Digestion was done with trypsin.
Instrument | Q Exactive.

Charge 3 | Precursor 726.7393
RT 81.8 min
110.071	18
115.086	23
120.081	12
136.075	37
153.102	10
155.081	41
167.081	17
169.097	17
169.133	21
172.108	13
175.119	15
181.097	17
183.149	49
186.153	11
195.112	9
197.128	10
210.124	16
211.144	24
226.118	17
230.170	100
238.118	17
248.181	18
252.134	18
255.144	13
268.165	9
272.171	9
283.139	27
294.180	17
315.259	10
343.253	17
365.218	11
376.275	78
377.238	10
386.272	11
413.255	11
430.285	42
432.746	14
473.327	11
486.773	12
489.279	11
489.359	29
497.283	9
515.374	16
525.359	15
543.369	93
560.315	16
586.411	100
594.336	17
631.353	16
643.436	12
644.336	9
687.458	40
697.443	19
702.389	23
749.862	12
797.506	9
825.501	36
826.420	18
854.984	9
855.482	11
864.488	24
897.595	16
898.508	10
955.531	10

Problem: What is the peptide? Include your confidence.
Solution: [TMT6plex]-ISLPGQM[Oxidation]AGT[Phospho]PITPLK[TMT6plex]
ID confidence: almost certain

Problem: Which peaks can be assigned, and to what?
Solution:
230.170: tag ion
268.165: LPG internal
283.139: PGQ internal
315.259: a1
343.253: b1
376.275: y1
430.285: b2
489.359: y2
515.374: a3
525.359: b3-H2O
543.369: b3
586.411: y3
687.458: y4
697.443: b5
797.506: a6
825.501: b6
897.595: y6

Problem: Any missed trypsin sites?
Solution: It has none.

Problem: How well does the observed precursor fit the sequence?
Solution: The calculated m/z comes out at 726.7385, for an error of +1.1 ppm.

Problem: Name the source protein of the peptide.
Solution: Golgi reassembly-stacking protein 2 (GORASP2, Q9H8Y8), residues 213 to 228.

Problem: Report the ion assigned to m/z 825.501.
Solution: Ion b6 is the peak at m/z 825.501: the first 6 residues (ISLPGQ), charge 1+.